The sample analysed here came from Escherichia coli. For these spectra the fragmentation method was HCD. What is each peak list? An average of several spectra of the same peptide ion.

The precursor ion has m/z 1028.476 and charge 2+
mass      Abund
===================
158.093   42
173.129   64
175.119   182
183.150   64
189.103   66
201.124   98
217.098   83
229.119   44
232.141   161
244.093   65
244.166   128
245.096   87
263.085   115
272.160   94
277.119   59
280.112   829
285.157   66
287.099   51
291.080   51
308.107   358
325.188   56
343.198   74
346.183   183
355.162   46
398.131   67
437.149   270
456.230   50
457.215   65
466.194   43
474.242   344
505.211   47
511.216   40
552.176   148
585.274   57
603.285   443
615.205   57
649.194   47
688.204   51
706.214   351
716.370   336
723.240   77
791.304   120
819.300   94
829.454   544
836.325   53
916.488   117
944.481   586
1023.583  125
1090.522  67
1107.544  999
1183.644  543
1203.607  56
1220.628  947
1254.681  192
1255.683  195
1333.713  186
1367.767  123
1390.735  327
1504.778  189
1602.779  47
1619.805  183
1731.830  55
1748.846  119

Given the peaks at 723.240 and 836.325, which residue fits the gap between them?
The match is leucine or isoleucine (L/I): gap 113.085, residue mass 113.084.

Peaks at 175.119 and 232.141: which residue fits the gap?
The step is 57.022; glycine (G) has residue mass 57.021 and matches it.

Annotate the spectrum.
158.093 y1-NH3
175.119 y1
201.124 DL-CO internal
229.119 DL internal
232.141 y2
277.119 FE internal
280.112 a2
285.157 NGL internal
287.099 DNG internal
308.107 b2
346.183 y3
437.149 b3
456.230 y4-H2O
457.215 y4-NH3
474.242 y4
552.176 b4
585.274 y5-H2O
603.285 y5
649.194 b5-NH3
706.214 b6-NH3
716.370 y6
723.240 b6
819.300 b7-NH3
829.454 y7
836.325 b7
944.481 y8
1090.522 y9-NH3
1107.544 y9
1203.607 y10-NH3
1220.628 y10
1333.713 y11
1390.735 y12
1504.778 y13
1602.779 y14-NH3
1619.805 y14
1731.830 y15-NH3
1748.846 y15

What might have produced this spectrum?
1. C[Carbamidomethyl]FEDNGLLYDLLEQNGR, probability 99%

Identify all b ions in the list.
b2, b3, b4, b6 and b7.

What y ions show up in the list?
y1, y2, y3, y4, y5, y6, y7, y8, y9, y10, y11, y12, y13, y14 and y15.

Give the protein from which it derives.
Regulator of ribonuclease activity A (rraA, P0A8R0), residues 41 to 57.